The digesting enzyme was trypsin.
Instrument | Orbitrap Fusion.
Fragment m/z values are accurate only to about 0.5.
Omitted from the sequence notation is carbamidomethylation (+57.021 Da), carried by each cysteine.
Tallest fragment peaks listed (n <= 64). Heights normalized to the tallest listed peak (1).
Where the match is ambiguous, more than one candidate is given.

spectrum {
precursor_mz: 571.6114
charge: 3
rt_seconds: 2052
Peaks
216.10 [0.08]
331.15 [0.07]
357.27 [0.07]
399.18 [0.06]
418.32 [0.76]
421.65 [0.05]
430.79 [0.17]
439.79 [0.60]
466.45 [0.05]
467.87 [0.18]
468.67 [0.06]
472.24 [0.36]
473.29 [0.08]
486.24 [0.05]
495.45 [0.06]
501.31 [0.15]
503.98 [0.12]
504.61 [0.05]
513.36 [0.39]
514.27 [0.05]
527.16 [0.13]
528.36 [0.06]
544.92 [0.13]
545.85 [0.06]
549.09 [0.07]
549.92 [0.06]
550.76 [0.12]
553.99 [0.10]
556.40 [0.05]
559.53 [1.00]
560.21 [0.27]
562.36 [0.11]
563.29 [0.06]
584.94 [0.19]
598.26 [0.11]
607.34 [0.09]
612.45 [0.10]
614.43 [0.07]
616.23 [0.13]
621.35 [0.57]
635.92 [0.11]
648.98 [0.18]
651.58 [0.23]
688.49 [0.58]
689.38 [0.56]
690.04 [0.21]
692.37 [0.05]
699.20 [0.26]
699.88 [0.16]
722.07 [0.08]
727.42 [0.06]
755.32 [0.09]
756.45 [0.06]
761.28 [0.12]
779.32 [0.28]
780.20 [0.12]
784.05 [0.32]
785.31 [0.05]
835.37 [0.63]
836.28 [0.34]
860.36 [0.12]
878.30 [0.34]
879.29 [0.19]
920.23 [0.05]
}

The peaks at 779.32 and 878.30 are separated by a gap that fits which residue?
A residue mass of 99.07, that of valine (V), matches the observed gap of 98.98.

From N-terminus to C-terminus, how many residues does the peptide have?
The peptide is 15 residues long.

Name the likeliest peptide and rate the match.
EWTGAAYVFESDPIK
Chance of being right: 99%
Next best: nothing close

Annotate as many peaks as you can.
357.27 is y3+, 399.18 is b3-H2O+, 418.32 is y7++, 430.79 is b8-H2O++, 439.79 is b8++, 467.87 is y8++, 472.24 is y4+, 473.29 is y4+ M+1, 513.36 is b9++, 527.16 is b5-H2O+, 559.53 is y5+, 584.94 is y10++, 598.26 is b6-H2O+, 612.45 is b11-H2O++, 616.23 is b6+, 621.35 is b11++, 648.98 is y12++, 688.49 is y6+, 699.20 is y13++, 727.42 is b13++, 761.28 is b7-H2O+, 779.32 is b7+, 780.20 is b7+ M+1, 784.05 is b14++, 835.37 is y7+, 836.28 is y7+ M+1, 860.36 is b8-H2O+, 878.30 is b8+, 879.29 is b8+ M+1

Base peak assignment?
Ion: y5+. m/z: 559.53. Corresponds to the last 5 residues (SDPIK), charge 1+.